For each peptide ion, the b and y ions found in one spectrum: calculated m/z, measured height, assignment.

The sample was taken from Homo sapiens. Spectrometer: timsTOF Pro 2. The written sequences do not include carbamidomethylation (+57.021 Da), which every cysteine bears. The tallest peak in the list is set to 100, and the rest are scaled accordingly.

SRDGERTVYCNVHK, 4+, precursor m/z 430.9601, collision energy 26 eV
(244.140 30) <b2>
(284.172 26) <y2>
(329.160 27) <y5^2>
(351.170 46) <b6^2>
(359.167 25) <b3>
(383.240 26) <y3>
(401.694 74) <b7^2>
(451.228 100) <b8^2>
(497.283 44) <y4>
(532.760 85) <b9^2>
(545.231 39) <b5>
(612.775 2) <b10^2>
(657.314 37) <y5>
(669.796 33) <b11^2>
(719.331 30) <b12^2>
(802.380 39) <b7>
(820.377 7) <y6>
(901.449 2) <b8>
(1437.654 2) <b12>

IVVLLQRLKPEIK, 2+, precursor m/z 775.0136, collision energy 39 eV
(213.160 71) <b2>
(260.197 56) <y2>
(312.228 43) <b3>
(425.312 44) <b4>
(486.292 100) <y4>
(538.396 54) <b5>
(614.387 23) <y5>
(666.455 33) <b6>
(727.471 55) <y6>
(822.556 26) <b7>
(883.572 41) <y7>
(935.640 71) <b8>
(1011.631 24) <y8>
(1063.735 71) <b9>
(1124.715 22) <y9>
(1237.799 13) <y10>
(1289.830 41) <b11>
(1336.867 47) <y11>

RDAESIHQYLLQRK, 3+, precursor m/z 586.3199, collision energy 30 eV
(303.214 14) <y2>
(405.199 39) <b7^2>
(410.756 26) <y6^2>
(431.272 33) <y3>
(469.228 31) <b8^2>
(472.215 23) <b4>
(474.785 29) <y7^2>
(543.314 30) <y8^2>
(544.357 34) <y4>
(550.760 100) <b9^2>
(559.247 19) <b5>
(607.302 58) <b10^2>
(657.441 11) <y5>
(663.844 18) <b11^2>
(672.331 49) <b6>
(743.412 12) <y12^2>
(800.926 17) <y13^2>
(805.924 30) <b13^2>
(809.390 23) <b7>
(820.504 19) <y6>
(937.449 16) <b8>
(948.562 51) <y7>
(1085.621 13) <y8>
(1326.680 9) <b11>

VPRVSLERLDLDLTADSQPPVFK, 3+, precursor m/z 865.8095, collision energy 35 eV
(583.338 17) <b10^2>
(587.355 13) <y5>
(697.394 35) <b12^2>
(802.446 15) <y7>
(804.459 14) <b14^2>
(897.491 100) <b16^2>
(941.007 15) <b17^2>
(1005.037 15) <b18^2>
(1151.624 32) <b21^2>
(1202.642 27) <y11>
(1225.158 32) <b22^2>
(1317.668 21) <y12>
(1658.864 8) <y15>

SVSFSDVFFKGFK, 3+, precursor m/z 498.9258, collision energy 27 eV
(351.203 31) <y3>
(436.755 45) <y7^2>
(479.298 22) <y4>
(494.269 42) <y8^2>
(508.240 34) <b5>
(537.785 63) <y9^2>
(611.319 72) <y10^2>
(626.366 20) <y5>
(654.835 100) <y11^2>
(773.434 27) <y6>
(872.503 35) <y7>
(987.530 33) <y8>
(1074.562 39) <y9>

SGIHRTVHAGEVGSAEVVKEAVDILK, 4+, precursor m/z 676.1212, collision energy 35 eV
(258.145 5) <b3>
(260.197 17) <y2>
(276.156 9) <b5^2>
(326.680 15) <b6^2>
(373.281 24) <y3>
(376.214 5) <b7^2>
(395.204 8) <b4>
(444.744 50) <b8^2>
(458.279 23) <y8^2>
(480.262 31) <b9^2>
(488.308 13) <y4>
(507.813 12) <y9^2>
(508.773 27) <b10^2>
(551.305 10) <b5>
(557.348 14) <y10^2>
(573.294 59) <b11^2>
(587.376 11) <y5>
(621.869 10) <y11^2>
(622.828 55) <b12^2>
(651.339 22) <b13^2>
(652.353 21) <b6>
(657.387 9) <y12^2>
(658.413 39) <y6>
(694.855 28) <b14^2>
(700.903 13) <y13^2>
(729.414 26) <y14^2>
(730.374 58) <b15^2>
(751.421 45) <b7>
(778.948 10) <y15^2>
(787.456 58) <y7>
(794.895 100) <b16^2>
(843.470 6) <y16^2>
(844.429 53) <b17^2>
(871.980 23) <y17^2>
(888.480 22) <b8>
(893.963 49) <b18^2>
(907.499 36) <y18^2>
(915.551 44) <y8>
(958.011 9) <b19^2>
(959.517 1) <b9>
(976.028 11) <y19^2>
(1014.619 19) <y9>
(1016.538 4) <b10>
(1022.532 6) <b20^2>
(1025.563 12) <y20^2>
(1058.051 9) <b21^2>
(1076.086 12) <y21^2>
(1107.585 3) <b22^2>
(1113.688 9) <y10>
(1145.581 4) <b11>
(1154.137 6) <y22^2>
(1165.098 21) <b23^2>
(1221.640 3) <b24^2>
(1222.666 6) <y23^2>
(1242.730 5) <y11>
(1244.649 5) <b12>
(1301.671 3) <b13>
(1313.767 8) <y12>
(1388.703 4) <b14>
(1400.800 5) <y13>
(1457.821 6) <y14>
(1588.783 2) <b16>

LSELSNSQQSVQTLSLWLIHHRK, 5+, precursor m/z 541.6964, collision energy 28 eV
(345.712 100) <y5^2>
(440.273 40) <y3>
(443.250 33) <b4>
(495.293 79) <y7^2>
(551.835 7) <y8^2>
(577.332 56) <y4>
(595.351 70) <y9^2>
(651.893 59) <y10^2>
(690.416 30) <y5>
(702.417 45) <y11^2>
(766.446 70) <y12^2>
(803.500 38) <y6>
(859.497 65) <y14^2>
(1189.695 23) <y9>

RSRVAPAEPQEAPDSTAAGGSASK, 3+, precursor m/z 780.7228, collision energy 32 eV
(305.182 100) <y3>
(611.320 96) <b11^2>
(646.839 73) <b12^2>
(752.879 72) <b14^2>
(1048.491 48) <y12>

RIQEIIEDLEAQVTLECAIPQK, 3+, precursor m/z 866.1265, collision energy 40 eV
(372.224 100) <y3>
(398.251 39) <b3>
(441.756 22) <b7^2>
(485.308 29) <y4>
(499.269 26) <b8^2>
(527.294 14) <b4>
(530.279 21) <y9^2>
(555.811 23) <b9^2>
(620.333 41) <b10^2>
(640.378 69) <b5>
(643.842 26) <y11^2>
(655.851 46) <b11^2>
(679.361 27) <y12^2>
(716.376 31) <y6>
(719.880 39) <b12^2>
(753.462 17) <b6>
(769.415 22) <b13^2>
(819.938 51) <b14^2>
(845.419 17) <y7>
(876.481 9) <b15^2>
(882.504 28) <b7>
(941.002 18) <b16^2>
(958.503 44) <y8>
(997.531 20) <b8>
(1056.536 15) <b18^2>
(1059.550 29) <y9>
(1110.615 30) <b9>
(1158.619 26) <y10>
(1239.658 20) <b10>
(1286.677 13) <y11>
(1310.695 16) <b11>
(1438.754 15) <b12>
(1486.757 27) <y13>
(1537.822 22) <b13>
(1638.870 15) <b14>

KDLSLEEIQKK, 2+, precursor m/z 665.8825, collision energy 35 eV
(244.129 87) <b2>
(275.208 53) <y2>
(357.213 55) <b3>
(403.266 86) <y3>
(444.245 11) <b4>
(516.350 51) <y4>
(557.329 62) <b5>
(645.393 45) <y5>
(686.372 61) <b6>
(774.436 45) <y6>
(815.415 67) <b7>
(887.520 24) <y7>
(928.499 52) <b8>
(974.552 52) <y8>
(1056.557 26) <b9>
(1087.636 100) <y9>
(1184.652 54) <b10>
(1202.663 64) <y10>